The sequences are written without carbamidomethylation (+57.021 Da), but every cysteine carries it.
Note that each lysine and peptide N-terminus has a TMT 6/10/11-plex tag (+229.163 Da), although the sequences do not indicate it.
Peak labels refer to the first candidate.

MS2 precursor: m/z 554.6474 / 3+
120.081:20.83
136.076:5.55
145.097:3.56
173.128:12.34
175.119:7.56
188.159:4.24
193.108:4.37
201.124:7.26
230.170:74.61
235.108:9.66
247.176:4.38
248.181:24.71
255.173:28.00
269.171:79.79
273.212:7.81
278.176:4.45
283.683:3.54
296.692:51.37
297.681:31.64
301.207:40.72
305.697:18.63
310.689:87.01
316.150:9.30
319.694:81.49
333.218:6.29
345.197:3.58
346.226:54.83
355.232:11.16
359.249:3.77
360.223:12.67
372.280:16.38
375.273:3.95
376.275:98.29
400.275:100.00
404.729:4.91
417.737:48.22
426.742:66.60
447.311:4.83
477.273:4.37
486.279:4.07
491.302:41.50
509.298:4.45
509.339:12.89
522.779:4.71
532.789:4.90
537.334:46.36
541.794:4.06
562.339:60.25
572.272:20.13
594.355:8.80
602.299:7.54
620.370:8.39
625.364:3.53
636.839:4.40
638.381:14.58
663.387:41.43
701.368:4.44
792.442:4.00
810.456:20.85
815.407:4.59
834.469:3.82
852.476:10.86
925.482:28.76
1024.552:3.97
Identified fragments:
- immonium F, 120.081
- internal TV-CO, 173.128
- internal TV, 201.124
- tag ion, 230.170
- b3++, 269.171
- a1, 273.212
- b1, 301.207
- b4-H2O++, 310.689
- internal TVD, 316.150
- b4++, 319.694
- y1-NH3, 359.249
- b5-H2O++, 360.223
- a2, 372.280
- y1, 376.275
- b2, 400.275
- b6-H2O++, 417.737
- b6++, 426.742
- y2, 491.302
- a3, 509.339
- b3, 537.334
- b8-H2O++, 541.794
- y3, 562.339
- b4-H2O, 620.370
- b4, 638.381
- y4, 663.387
- y5-H2O, 792.442
- y5, 810.456
- b6-H2O, 834.469
- b6, 852.476
- y6, 925.482
- y7, 1024.552
Interpretation: AVHTVDFTADK
Estimated confidence: 99%
Modified residues: only the fixed ones | Molecular formula: C69[13C]8H122N16[15N]2O22 | Error: +0.8 ppm | Intensity explained: 74% | Bonds covered: 10 of 10 | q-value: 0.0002 | Species: Homo sapiens | Precursor neutral mass: 1660.920 Da | Order not fixed by the main ion series: none

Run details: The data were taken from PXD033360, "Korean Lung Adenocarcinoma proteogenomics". Sampled organism(s): Homo sapiens. The peptides come from proteins digested with trypsin. Instrument and fragmentation method: Q Exactive, HCD.